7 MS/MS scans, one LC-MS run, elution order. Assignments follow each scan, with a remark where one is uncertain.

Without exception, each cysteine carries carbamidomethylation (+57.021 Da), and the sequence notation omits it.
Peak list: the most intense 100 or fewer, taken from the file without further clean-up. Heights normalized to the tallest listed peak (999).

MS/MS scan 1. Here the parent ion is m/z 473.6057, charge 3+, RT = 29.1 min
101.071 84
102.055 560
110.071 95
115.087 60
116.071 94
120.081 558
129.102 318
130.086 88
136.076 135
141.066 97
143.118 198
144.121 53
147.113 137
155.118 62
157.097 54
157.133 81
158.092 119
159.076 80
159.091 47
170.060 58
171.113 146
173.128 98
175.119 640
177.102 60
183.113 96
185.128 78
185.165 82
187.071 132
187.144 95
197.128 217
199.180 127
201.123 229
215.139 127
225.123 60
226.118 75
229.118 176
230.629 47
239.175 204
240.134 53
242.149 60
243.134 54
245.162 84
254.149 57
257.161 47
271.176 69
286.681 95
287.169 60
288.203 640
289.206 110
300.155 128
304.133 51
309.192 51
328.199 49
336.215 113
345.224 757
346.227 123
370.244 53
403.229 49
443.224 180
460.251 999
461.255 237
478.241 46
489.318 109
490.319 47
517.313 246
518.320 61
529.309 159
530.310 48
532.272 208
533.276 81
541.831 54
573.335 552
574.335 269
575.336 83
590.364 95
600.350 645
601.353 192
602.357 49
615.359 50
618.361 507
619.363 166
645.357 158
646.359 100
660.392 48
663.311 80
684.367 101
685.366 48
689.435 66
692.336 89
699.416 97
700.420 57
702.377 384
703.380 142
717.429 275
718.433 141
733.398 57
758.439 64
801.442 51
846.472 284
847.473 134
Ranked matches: unassigned

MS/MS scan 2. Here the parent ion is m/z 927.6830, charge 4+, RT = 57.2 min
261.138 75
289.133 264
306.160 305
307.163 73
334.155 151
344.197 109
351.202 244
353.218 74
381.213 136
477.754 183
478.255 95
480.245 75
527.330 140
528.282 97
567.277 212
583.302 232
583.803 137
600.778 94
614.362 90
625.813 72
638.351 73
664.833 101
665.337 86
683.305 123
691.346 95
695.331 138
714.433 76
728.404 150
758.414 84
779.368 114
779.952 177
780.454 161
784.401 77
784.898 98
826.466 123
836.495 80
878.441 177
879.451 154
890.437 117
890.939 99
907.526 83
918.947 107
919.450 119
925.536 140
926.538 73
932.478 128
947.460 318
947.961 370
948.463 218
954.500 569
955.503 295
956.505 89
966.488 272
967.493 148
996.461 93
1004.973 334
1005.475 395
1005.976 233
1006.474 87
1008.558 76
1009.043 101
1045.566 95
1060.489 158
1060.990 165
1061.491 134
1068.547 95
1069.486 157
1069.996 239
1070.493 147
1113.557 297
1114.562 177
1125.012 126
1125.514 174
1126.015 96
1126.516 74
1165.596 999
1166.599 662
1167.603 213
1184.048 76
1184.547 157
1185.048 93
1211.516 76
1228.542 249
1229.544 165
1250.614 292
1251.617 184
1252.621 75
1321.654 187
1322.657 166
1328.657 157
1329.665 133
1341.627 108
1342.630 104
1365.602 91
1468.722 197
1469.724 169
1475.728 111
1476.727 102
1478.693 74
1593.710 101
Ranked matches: no confident match

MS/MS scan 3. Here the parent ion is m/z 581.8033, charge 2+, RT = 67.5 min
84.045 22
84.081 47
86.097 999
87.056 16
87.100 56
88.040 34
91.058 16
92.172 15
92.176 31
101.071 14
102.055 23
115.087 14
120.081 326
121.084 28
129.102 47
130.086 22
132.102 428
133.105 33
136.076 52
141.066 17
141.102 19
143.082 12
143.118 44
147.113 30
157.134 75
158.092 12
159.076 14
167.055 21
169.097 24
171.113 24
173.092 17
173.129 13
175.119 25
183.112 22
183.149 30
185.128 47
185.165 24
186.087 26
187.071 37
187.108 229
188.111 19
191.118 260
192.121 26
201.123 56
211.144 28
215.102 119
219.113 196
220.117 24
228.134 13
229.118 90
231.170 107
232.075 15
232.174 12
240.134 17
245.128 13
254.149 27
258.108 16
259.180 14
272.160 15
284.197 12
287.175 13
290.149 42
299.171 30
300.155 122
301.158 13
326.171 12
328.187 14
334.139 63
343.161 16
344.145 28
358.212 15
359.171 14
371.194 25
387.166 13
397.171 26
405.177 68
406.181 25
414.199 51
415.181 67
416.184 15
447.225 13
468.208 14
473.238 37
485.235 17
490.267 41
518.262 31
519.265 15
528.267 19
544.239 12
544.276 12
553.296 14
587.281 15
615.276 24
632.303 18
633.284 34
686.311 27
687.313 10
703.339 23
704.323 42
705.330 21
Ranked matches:
#1 DLANEKHHAK	very weak
Peak identities:
- Imm-E-H2O, 84.045
- Imm-K-NH3, 84.081
- Imm-L/I, 86.097
- Imm-N, 87.056
- Imm-L/I iso1, 87.100
- a1, 88.040
- Imm-E, 102.055
- y1-H2O, 129.102
- y1-NH3, 130.086
- y1, 147.113
- a2, 201.123
- b2, 229.118
- a3, 272.160
- int LAN, 299.171
- b3, 300.155
- b3 iso1, 301.158
- b4-NH3, 397.171
- b4, 414.199
Looks chimeric with: AFADLNAIDVL, charge 2, m/z 581.31; its peaks: y1 132.102, b2 219.113, y2 231.170, b3 290.149, b4 405.177, b5 518.262, b6 632.303, b7 703.339

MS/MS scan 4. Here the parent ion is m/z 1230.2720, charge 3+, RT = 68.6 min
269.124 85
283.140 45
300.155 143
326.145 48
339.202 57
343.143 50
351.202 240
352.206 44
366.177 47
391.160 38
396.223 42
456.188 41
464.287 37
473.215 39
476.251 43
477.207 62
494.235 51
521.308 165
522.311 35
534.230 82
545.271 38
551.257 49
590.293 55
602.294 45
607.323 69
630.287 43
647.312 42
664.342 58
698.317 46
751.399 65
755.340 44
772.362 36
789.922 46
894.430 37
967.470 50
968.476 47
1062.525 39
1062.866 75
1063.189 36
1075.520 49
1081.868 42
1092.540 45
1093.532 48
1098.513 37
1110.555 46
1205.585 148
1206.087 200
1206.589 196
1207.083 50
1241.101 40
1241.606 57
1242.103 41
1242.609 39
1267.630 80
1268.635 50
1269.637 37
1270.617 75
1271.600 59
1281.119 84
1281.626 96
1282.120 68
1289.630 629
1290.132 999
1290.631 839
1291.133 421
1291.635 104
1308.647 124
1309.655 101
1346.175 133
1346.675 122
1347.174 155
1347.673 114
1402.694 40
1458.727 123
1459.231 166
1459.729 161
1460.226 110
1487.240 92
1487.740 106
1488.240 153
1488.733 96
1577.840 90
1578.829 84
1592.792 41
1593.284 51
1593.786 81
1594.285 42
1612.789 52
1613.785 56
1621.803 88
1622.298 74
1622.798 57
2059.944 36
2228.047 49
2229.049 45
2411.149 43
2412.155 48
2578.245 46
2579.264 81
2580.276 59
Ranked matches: unidentified

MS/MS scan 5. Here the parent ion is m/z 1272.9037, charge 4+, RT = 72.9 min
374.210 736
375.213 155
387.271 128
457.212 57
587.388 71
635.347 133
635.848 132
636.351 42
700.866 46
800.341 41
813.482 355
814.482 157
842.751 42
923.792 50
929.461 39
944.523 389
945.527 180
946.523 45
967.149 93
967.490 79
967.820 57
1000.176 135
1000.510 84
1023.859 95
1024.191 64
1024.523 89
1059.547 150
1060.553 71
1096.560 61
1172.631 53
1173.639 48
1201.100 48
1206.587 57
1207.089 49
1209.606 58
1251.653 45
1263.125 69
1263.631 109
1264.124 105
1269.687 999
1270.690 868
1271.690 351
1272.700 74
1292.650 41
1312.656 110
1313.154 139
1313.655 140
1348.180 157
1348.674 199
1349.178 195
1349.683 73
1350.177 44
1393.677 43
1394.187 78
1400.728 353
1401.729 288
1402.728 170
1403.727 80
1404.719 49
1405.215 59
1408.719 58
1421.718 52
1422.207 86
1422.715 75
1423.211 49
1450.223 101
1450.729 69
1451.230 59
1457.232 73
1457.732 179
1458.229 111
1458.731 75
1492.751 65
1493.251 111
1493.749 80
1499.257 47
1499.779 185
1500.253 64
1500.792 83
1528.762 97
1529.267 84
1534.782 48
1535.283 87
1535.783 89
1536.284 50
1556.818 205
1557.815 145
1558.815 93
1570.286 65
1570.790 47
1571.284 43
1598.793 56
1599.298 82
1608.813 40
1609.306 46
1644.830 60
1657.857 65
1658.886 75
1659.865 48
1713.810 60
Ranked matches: unassigned

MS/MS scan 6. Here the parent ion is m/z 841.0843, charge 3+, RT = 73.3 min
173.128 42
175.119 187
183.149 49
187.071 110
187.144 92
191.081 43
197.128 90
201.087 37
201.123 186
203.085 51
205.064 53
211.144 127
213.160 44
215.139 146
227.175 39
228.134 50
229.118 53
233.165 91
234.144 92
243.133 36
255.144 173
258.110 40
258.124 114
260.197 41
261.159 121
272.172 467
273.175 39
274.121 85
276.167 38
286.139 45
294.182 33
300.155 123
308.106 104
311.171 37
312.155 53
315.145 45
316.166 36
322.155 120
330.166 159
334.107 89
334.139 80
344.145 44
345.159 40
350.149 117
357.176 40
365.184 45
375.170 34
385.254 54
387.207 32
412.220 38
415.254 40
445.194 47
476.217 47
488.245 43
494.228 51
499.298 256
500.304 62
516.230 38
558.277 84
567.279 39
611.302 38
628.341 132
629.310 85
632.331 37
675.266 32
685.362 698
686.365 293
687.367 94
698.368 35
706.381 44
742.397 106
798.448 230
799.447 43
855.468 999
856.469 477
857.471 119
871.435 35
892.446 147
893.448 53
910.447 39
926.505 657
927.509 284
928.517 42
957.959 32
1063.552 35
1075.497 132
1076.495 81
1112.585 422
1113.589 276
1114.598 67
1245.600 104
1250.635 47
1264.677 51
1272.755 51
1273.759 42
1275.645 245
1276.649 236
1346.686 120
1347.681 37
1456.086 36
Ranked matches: no peptide assigned

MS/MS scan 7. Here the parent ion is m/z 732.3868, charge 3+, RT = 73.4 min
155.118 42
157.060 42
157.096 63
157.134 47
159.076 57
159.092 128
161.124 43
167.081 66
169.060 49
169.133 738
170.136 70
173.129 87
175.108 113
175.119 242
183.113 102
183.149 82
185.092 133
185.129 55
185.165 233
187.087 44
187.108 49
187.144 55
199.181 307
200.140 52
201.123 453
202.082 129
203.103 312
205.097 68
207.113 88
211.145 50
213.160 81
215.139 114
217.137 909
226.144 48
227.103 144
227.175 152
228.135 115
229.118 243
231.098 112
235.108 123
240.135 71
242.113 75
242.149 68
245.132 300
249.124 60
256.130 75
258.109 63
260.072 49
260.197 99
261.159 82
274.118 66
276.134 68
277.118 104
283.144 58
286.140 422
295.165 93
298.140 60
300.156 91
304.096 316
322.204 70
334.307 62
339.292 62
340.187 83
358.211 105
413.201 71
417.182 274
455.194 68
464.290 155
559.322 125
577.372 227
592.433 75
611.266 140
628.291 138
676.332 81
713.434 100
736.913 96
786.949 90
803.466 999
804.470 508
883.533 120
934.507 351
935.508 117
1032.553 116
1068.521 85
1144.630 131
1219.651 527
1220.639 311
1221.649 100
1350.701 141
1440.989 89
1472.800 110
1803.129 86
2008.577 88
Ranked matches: no reliable match

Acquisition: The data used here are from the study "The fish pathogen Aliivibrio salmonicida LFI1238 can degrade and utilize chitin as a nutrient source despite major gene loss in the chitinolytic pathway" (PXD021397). The origin of the sample is Aliivibrio salmonicida LFI1238. Peptides were produced with trypsin as the protease. Instrument and fragmentation method: Q Exactive, HCD.